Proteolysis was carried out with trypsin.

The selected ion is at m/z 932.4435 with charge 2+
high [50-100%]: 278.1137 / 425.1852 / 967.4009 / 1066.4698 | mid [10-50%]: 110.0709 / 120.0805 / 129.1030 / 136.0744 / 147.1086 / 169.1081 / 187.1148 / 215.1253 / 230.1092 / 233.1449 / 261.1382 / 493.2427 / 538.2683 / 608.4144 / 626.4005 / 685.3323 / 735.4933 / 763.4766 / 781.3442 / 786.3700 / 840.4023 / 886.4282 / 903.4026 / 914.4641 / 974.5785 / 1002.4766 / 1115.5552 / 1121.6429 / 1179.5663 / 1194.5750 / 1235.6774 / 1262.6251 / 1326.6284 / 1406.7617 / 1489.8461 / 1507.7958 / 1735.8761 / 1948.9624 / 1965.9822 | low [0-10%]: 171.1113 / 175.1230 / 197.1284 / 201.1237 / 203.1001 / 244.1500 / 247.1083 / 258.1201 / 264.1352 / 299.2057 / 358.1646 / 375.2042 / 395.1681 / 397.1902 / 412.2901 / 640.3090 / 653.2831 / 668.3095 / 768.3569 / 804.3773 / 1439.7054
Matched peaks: 653.2831 y5, 781.3442 y6, 967.4009 y8, 1066.4698 y9, 1179.5663 y10, 1326.6284 y11, 1439.7054 y12, 278.1137 b2, 425.1852 b3, 538.2683 b4, 685.3323 b5, 129.1030 y1-H2O, 903.4026 y8-CH4SO, 1002.4766 y9-CH4SO, 1115.5552 y10-CH4SO, 1262.6251 y11-CH4SO, 668.3095 b5-NH3, 1194.5750 b10-NH3, 397.1902 a3, 375.2042 int. NFI, 120.0805 immonium F, 136.0744 immonium Y
Candidates, best first: {"YNFIFIVGEQEM[+15.9949]TEK": 0.99}
Modifications: oxidation on M12
Chemical formula: C85H126N18O27S
Precursor error: -1.9 ppm
Matched intensity: 54%
Bond coverage: 8 of 14
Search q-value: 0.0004